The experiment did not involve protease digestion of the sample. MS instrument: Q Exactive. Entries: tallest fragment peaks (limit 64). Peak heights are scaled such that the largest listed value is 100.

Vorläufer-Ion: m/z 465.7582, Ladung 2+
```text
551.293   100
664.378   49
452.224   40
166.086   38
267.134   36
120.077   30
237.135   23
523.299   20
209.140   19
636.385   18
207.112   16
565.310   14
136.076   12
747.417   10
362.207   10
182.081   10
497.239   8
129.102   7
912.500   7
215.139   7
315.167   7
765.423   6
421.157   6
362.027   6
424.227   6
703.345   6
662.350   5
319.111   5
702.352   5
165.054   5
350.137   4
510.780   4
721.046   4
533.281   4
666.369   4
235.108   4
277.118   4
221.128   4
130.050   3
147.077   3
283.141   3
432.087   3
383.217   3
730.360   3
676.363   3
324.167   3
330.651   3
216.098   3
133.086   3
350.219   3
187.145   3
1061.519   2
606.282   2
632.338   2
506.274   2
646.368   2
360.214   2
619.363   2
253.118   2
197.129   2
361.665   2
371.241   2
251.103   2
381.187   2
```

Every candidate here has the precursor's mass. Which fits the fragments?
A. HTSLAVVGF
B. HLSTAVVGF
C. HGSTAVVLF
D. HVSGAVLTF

D
Matched b and y ions by option: 3 for A, 3 for B, 3 for C and 10 for D.

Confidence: 0.99
Labelled peaks: 166.086 y1; 187.145 LT-CO internal; 197.129 LT-H2O internal; 209.140 a2; 215.139 LT internal; 216.098 SGA internal; 237.135 b2; 267.134 y2; 315.167 VSGA internal; 324.167 b3; 362.207 y3-H2O; 381.187 b4; 383.217 b8^2; 424.227 a5; 452.224 b5; 523.299 a6; 533.281 b6-H2O; 551.293 b6; 636.385 a7; 646.368 b7-H2O; 664.378 b7; 676.363 y7-H2O; 747.417 b8-H2O; 765.423 b8